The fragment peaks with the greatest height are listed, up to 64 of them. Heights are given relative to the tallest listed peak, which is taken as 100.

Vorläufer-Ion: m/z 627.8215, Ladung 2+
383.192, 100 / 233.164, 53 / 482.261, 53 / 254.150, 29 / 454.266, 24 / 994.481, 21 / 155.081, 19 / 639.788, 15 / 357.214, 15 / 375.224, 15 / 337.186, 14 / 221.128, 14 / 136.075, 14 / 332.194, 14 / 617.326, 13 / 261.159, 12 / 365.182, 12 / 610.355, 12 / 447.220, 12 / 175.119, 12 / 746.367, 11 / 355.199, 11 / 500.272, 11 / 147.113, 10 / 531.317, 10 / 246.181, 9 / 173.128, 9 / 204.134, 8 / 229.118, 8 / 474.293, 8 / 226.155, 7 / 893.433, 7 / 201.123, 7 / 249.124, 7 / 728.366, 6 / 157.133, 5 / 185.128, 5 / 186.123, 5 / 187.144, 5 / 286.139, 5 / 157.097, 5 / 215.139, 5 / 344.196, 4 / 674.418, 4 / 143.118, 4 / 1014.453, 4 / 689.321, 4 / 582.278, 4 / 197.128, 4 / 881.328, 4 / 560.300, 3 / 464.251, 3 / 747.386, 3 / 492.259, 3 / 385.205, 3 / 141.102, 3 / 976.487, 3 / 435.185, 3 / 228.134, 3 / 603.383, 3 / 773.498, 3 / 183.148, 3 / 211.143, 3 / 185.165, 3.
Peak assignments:
147.113	y1
204.134	y2
332.194	y4
447.220	y5
560.300	y6
617.326	y7
746.367	y8
893.433	y9
994.481	y10
261.159	b2
186.123	y2-H2O
344.196	b3-H2O
233.164	a2
286.139	int(GID)
435.185	int(TFEG)
Best match: FITFEGIDGAGK
Confidence: near certain
Formula: C58H87N13O18; Calculated mass: 1253.6292 Da; Error: -0.6 ppm; Matched intensity: 26%; Bond coverage: 9 of 11; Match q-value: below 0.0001; Protein: Thymidylate kinase (tmk, Q1LMB9); Protein positions: 5-16; Species: Cupriavidus metallidurans; Order not fixed by the main ion series: F1-I2, G9-A10

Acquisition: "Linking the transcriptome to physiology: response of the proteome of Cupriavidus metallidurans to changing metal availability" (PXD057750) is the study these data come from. The sample originates from Cupriavidus metallidurans CH34. Sample conditions: medium: Tris-buffered mineral salt medium with sodium gluconate. Cleaved with trypsin. Instrument: Orbitrap Exploris 480, HCD.